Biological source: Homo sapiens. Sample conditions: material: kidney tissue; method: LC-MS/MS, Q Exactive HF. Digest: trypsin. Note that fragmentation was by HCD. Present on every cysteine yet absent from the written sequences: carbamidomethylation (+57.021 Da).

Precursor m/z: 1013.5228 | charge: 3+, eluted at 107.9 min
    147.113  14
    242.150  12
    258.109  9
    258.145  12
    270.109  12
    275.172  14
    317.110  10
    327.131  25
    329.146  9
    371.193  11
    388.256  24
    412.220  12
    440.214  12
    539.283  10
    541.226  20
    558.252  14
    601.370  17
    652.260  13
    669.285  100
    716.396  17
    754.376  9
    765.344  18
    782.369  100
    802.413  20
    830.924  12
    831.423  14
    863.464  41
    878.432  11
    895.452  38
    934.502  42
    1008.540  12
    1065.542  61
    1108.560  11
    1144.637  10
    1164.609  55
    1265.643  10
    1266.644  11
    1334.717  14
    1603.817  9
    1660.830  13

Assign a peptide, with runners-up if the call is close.
(-17.03)-QISDNQILLQELGPGDGIVMAFDNVLQK (almost certain, 99%)

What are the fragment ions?
y1 147.113, QI internal 242.150, QE internal 258.109, y2-NH3 258.145, PGD internal 270.109, y2 275.172, SDN internal 317.110, GPGD internal 327.131, DNV internal 329.146, LQE internal 371.193, y3 388.256, PGDGI internal 440.214, PGDGIV internal 539.283, b5 541.226, y5 601.370, b6-NH3 652.260, b6 669.285, y6 716.396, a7 754.376, b7-NH3 765.344, b7 782.369, y15(2+) 802.413, y16(2+) 830.924, y16(2+) 13C 831.423, y7 863.464, b8-NH3 878.432, b8 895.452, y8 934.502, b9 1008.540, y9 1065.542, y10 1164.609, b11 1265.643, b11 13C 1266.644, y12 1334.717, y15 1603.817, y16 1660.830

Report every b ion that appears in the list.
b5, b6, b7, b8, b9 and b11.

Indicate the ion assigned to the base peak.
Ion: b7. m/z: 782.369. Corresponds to the first 7 residues (QISDNQI), charge 1+.

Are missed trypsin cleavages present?
The peptide contains none.